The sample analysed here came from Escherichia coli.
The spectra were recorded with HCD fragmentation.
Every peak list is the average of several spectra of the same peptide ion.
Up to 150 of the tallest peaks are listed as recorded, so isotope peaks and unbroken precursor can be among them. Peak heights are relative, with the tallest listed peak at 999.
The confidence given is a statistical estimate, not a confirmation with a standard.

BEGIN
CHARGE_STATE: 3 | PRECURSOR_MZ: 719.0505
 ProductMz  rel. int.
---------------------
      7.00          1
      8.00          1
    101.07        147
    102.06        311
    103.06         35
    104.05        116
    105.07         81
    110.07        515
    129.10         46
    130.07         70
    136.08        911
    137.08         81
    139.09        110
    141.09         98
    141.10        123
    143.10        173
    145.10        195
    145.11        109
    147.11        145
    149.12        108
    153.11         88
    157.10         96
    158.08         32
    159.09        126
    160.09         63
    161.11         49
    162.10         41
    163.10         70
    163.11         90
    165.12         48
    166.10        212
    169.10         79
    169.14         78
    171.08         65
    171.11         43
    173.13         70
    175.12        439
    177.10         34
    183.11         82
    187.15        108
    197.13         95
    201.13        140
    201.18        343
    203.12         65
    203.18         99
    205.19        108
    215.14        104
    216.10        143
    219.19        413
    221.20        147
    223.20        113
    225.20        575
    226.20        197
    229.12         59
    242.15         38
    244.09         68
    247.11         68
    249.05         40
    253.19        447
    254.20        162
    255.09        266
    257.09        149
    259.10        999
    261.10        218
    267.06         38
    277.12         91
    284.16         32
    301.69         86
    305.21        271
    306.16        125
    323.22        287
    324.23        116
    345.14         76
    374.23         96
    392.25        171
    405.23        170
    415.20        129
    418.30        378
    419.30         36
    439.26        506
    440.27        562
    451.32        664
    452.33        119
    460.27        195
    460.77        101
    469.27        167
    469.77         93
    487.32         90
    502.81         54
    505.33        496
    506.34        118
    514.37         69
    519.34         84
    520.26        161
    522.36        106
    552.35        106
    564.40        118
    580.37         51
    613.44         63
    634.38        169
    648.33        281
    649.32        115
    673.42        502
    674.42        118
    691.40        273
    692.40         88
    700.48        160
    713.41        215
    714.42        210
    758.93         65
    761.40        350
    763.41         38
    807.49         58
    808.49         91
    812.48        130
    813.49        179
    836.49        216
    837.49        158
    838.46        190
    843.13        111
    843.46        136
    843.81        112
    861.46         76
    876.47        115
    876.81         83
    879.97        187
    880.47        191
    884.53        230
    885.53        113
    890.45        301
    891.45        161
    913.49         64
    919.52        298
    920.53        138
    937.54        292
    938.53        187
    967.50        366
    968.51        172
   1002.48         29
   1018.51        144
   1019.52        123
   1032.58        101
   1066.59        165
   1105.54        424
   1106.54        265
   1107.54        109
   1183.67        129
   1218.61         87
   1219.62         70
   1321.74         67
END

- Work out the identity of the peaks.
  101.07: Imm-Q
102.06: Imm-E
104.05: Imm-M
136.08: Imm-Y
137.08: Imm-Y isotope
175.12: y1
203.12: y3^2
305.21: tag ion
306.16: y2
345.14: int. SQE
392.25: b1
405.23: y3
487.32: b2-18
505.33: b2
506.34: b2 isotope
520.26: y4
648.33: y5
649.32: y5 isotope
673.42: b4
674.42: b4 isotope
761.40: y6
808.49: a5
836.49: b5
837.49: b5 isotope
890.45: y7
891.45: y7 isotope
919.52: b6-18
920.53: b6-18 isotope
937.54: b6
938.53: b6 isotope
1018.51: y8
1019.52: y8 isotope
1105.54: y9
1106.54: y9 isotope
1107.54: y9 2nd isotope
1218.61: y10
1219.62: y10 isotope

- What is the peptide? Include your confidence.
  (itraq8)-SLPAYTLSQEIQDVMR
How sure: firm

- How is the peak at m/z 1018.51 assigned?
  For m/z 1018.51, the assignment is y8: the last 8 residues (QEIQDVMR), charge 1+.

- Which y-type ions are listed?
  y1, y2, y3, y4, y5, y6, y7, y8, y9 and y10.